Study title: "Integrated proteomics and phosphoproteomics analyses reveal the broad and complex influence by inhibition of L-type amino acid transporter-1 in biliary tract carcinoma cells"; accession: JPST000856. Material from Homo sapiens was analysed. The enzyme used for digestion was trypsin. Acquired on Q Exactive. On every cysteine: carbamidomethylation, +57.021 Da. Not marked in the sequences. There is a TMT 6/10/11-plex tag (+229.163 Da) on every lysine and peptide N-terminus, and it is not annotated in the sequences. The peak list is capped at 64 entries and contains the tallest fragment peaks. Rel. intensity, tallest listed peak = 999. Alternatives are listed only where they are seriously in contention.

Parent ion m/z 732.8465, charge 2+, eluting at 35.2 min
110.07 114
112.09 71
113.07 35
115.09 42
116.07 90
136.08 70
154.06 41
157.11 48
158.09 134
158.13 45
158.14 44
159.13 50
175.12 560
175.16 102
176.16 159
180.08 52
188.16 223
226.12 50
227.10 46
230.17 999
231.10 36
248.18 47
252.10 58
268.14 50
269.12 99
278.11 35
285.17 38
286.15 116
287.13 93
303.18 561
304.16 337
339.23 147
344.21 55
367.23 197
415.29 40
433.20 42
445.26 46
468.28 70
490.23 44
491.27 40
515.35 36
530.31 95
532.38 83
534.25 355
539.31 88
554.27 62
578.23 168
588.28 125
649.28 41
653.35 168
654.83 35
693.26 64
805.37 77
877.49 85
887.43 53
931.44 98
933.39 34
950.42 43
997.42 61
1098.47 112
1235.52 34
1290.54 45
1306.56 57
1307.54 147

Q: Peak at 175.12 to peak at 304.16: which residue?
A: A gap of 129.04 fits glutamate (E), residue mass 129.04.

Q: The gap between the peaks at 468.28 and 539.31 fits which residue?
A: The separation is 71.03, consistent with alanine (A) at residue mass 71.04.

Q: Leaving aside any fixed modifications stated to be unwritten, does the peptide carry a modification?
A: No, nothing to report.

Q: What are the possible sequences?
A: HTANYDTEER, very high

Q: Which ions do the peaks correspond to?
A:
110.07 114 imm H
112.09 71 imm R-NH3
113.07 35 none
115.09 42 none
116.07 90 none
136.08 70 imm Y
154.06 41 none
157.11 48 y1-H2O+
158.09 134 y1-NH3+
158.13 45 none
158.14 44 none
159.13 50 none
175.12 560 y1+
175.16 102 none
176.16 159 none
180.08 52 none
188.16 223 none
226.12 50 none
227.10 46 none
230.17 999 whole tag
231.10 36 none
248.18 47 none
252.10 58 none
268.14 50 none
269.12 99 none
278.11 35 none
285.17 38 none
286.15 116 y2-H2O+
287.13 93 y2-NH3+
303.18 561 none
304.16 337 y2+
339.23 147 a1+
344.21 55 none
367.23 197 b1+
415.29 40 none
433.20 42 y3+
445.26 46 none
468.28 70 b2+
490.23 44 none
491.27 40 none
515.35 36 none
530.31 95 none
532.38 83 none
534.25 355 y4+
539.31 88 b3+
554.27 62 none
578.23 168 none
588.28 125 none
649.28 41 y5+
653.35 168 b4+
654.83 35 none
693.26 64 none
805.37 77 none
877.49 85 none
887.43 53 none
931.44 98 b6+
933.39 34 none
950.42 43 none
997.42 61 y8+
1098.47 112 y9+
1235.52 34 none
1290.54 45 none
1306.56 57 none
1307.54 147 none

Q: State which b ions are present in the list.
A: b1, b2, b3, b4 and b6.

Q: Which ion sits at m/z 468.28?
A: m/z 468.28 represents b2+, namely the first 2 residues (HT), charge 1+.